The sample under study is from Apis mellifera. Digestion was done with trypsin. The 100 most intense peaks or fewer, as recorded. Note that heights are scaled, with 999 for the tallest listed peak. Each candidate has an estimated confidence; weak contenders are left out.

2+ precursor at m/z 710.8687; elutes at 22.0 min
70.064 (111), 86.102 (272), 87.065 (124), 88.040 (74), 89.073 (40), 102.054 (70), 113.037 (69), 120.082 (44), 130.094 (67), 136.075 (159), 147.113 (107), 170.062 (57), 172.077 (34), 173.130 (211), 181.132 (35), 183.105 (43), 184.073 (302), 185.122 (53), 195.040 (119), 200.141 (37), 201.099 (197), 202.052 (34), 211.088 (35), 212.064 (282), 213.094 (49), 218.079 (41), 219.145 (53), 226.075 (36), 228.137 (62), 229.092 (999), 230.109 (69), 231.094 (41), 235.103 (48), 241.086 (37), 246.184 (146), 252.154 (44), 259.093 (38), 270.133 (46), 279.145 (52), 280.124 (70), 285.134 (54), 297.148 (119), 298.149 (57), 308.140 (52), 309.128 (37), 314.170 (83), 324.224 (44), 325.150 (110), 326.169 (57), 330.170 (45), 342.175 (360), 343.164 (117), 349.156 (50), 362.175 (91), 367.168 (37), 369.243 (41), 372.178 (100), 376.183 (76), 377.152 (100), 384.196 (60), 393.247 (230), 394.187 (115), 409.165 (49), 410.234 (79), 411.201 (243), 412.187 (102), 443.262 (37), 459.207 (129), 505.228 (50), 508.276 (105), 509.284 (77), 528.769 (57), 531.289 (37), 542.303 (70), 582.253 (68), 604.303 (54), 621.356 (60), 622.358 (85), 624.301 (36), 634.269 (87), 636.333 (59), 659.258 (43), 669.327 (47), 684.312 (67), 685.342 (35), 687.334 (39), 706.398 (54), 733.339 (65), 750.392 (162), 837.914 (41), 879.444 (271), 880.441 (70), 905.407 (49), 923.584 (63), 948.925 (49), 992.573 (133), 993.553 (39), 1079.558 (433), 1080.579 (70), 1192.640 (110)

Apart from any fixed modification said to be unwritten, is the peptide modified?
No, none to report.

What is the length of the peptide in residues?
12 amino acid residues.

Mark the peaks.
147.113 is y1, 246.184 is y2, 393.247 is y3, 508.276 is y4, 621.356 is y5, 750.392 is y6, 879.444 is y7, 1079.558 is y9, 1192.640 is y10, 229.092 is b2, 342.175 is b3, 212.064 is b2-17, 325.150 is b3-17, 411.201 is b4-18, 412.187 is b4-17, 201.099 is a2, 200.141 is internal NL-28, 228.137 is internal NL, 231.094 is internal EE-28, 259.093 is internal EE, 330.170 is internal SIE, 362.175 is internal DFV, 372.178 is internal IEE, 376.183 is internal LDF, 459.207 is internal SIEE, 505.228 is internal ELDF, 88.040 is immonium D, 102.054 is immonium E, 120.082 is immonium F, 880.441 is y7 isotope, 1080.579 is y9 isotope

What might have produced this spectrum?
#1 NNLSIEELDFVK: 0.99

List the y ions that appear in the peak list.
y1, y2, y3, y4, y5, y6, y7, y9 and y10.

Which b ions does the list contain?
b2 and b3.

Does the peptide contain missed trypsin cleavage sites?
There are none.

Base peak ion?
Identity of m/z 229.092: b2 - the first 2 residues (NN), charge 1+.